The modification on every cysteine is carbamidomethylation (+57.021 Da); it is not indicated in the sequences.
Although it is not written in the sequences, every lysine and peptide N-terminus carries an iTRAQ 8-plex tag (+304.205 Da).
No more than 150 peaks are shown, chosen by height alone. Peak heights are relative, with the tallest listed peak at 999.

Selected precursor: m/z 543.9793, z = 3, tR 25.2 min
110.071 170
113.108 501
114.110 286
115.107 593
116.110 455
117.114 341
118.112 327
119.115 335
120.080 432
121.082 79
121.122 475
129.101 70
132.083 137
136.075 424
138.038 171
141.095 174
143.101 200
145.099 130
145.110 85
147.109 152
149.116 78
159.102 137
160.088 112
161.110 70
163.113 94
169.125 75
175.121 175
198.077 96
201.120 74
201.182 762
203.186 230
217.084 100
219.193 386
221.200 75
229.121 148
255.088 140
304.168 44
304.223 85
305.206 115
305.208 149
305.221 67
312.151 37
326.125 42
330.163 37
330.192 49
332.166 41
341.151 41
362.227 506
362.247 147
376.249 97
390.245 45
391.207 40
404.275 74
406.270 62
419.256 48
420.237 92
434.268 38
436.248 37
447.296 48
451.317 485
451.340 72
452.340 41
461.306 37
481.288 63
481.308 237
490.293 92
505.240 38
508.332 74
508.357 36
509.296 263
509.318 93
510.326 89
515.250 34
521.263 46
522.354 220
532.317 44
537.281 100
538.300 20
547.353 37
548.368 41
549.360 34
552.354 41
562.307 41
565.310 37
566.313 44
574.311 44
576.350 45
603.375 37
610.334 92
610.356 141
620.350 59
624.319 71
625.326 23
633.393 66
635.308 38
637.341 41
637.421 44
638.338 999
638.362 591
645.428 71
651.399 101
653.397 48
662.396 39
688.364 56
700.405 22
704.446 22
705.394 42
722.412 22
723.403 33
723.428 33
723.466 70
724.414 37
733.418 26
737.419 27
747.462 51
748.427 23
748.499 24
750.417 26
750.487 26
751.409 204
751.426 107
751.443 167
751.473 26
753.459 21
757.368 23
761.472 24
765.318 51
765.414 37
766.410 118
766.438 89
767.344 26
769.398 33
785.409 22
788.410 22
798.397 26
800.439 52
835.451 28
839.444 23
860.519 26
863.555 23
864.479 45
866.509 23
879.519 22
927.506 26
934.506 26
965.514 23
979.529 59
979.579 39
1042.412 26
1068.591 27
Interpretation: GFEIIDEAK, 0.99
Chemical formula: C60[13C]14H120N16[15N]2O22
Precursor error: -4.6 ppm
Explained intensity: 39%
Bonds covered: 8 of 8
Observed mass: 1628.916 Da
Residues the ladder does not order: none
Assignments:
- 113.11: tag reporter
- 114.11: tag reporter
- 115.11: tag reporter
- 116.11: tag reporter
- 117.11: tag reporter
- 118.11: tag reporter
- 119.12: tag reporter
- 121.12: tag reporter
- 362.23: b1
- 451.32: y1
- 481.31: a2
- 509.30: b2
- 522.35: y2
- 538.30: p-NH3^3
- 610.36: a3
- 633.39: y3-H2O
- 638.34: b3
- 651.40: y3
- 723.43: a4
- 733.42: b4-H2O
- 751.43: b4
- 766.44: y4
- 879.52: y5
- 979.53: b6

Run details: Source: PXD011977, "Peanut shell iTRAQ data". Sample organism: Arachis hypogaea. Recorded for this sample: run type: fraction series; material: shell; extract: high-pH reversed-phase peptide fraction; itraq channels: mixed treatment conditions. Digestion of the proteins employed trypsin. What were the spectra measured on? TripleTOF 5600.